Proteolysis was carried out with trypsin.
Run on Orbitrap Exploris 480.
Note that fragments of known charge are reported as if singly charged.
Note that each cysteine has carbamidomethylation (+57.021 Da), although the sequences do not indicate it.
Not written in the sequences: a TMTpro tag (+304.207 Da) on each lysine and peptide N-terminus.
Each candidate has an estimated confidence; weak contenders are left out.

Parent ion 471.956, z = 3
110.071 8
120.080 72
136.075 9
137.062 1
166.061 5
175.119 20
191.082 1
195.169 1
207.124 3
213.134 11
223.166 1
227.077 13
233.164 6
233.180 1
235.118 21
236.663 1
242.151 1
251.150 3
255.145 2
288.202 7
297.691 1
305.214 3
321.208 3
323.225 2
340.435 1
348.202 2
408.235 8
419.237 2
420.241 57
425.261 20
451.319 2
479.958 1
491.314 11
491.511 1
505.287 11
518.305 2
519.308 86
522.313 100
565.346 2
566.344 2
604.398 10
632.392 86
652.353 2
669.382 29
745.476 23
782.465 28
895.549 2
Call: DVILFPHLR [high, 99%]
Molecular formula: C61[13C]7H109N15[15N]2O15; Explained intensity: 91%; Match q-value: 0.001; Observed mass: 1412.846 Da
Ion assignments: 175.119 is y1, 288.202 is y2, 425.261 is y3, 213.134 is y3^2+, 522.313 is y4, 669.382 is y5, 782.465 is y6, 895.549 is y7, 420.241 is b1, 519.308 is b2, 632.392 is b3, 745.476 is b4, 408.235 is y3-NH3, 505.287 is y4-NH3, 652.353 is y5-NH3, 491.314 is a2, 604.398 is a3, 207.124 is int. PH-CO, 235.118 is int. PH, 251.150 is int. HL, 348.202 is int. PHL, 110.071 is Imm-H, 120.080 is Imm-F, 305.214 is intact tag